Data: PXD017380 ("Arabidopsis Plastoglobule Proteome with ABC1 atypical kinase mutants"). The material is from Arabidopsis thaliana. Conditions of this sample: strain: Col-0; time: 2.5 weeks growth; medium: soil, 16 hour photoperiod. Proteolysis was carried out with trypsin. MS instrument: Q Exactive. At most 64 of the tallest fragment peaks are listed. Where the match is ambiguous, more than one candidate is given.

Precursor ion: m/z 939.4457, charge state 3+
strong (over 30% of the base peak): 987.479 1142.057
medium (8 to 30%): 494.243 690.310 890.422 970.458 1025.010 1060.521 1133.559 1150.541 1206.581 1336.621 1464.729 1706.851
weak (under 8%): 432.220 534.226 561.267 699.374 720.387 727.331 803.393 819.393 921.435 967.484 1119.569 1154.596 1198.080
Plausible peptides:
  ADAFEYADQVLEKWYPSIEEGNNK 0.99
Formula: C127H182N30O43 | Monoisotopic mass: 2815.2977 Da | Bond coverage: 15 of 23 | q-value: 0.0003 | Protein: UPF0603 protein At1g54780, chloroplastic (At1g54780, Q9ZVL6) | Protein positions: 142-165 | Organism: Arabidopsis thaliana | Precursor neutral mass: 2815.315 Da
Fragment matches:
| m/z | ion |
|---|---|
| 432.220 | y4 |
| 494.243 | y9^2 |
| 534.226 | b5 |
| 561.267 | y5 |
| 690.310 | y6 |
| 803.393 | y7 |
| 890.422 | y8 |
| 967.484 | y16^2 |
| 970.458 | y9-17 |
| 987.479 | y9 |
| 1025.010 | y17^2 |
| 1060.521 | y18^2 |
| 1142.057 | y19^2 |
| 1150.541 | y10 |
| 1198.080 | y20-17^2 |
| 1206.581 | y20^2 |
| 1336.621 | y11 |
| 1464.729 | y12 |
| 1706.851 | y14 |